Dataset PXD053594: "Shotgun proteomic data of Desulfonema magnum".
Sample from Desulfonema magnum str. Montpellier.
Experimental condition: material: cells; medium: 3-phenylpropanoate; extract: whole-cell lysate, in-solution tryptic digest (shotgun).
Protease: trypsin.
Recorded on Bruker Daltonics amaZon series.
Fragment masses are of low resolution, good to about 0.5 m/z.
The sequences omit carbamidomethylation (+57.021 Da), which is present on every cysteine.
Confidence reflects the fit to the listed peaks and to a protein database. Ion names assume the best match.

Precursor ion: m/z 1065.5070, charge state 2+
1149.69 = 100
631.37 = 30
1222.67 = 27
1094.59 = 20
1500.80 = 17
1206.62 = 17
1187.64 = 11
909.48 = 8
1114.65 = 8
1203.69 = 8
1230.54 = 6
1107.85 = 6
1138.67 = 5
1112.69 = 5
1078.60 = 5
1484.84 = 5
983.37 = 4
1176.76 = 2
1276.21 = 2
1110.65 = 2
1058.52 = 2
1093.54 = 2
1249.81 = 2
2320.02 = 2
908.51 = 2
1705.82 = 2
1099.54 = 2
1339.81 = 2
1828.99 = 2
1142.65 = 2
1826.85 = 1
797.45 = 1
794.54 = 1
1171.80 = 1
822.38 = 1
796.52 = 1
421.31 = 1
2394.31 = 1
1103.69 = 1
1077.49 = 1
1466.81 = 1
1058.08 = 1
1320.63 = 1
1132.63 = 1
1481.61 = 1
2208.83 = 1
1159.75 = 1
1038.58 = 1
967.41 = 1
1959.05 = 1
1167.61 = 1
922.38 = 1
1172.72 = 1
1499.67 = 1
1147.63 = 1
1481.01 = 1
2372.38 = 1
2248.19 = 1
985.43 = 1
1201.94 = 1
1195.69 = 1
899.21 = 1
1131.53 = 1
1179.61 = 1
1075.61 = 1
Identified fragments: y5 (631.37) | y8 +GGY (908.51) | y10 +LQ (1149.69) | b9 (1094.59) | b10 +Q (1222.67)
First choice: NYFVEDNVLQGGYPLDMR
Reliability: highly likely, 90%
Other possibilities: none close
Theoretical neutral mass: 2128.9888 Da | Precursor mass error: +5.0 ppm | Explained intensity: 51% | Backbone bonds with an ion: 4 of 17 | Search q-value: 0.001 | From protein: sulfate adenylyltransferase (sat, A0A975BU56) | Residues: 265-282 | Species: Desulfonema magnum | Stretches of unproven order: N1-V8, G11-Y13, P14-R18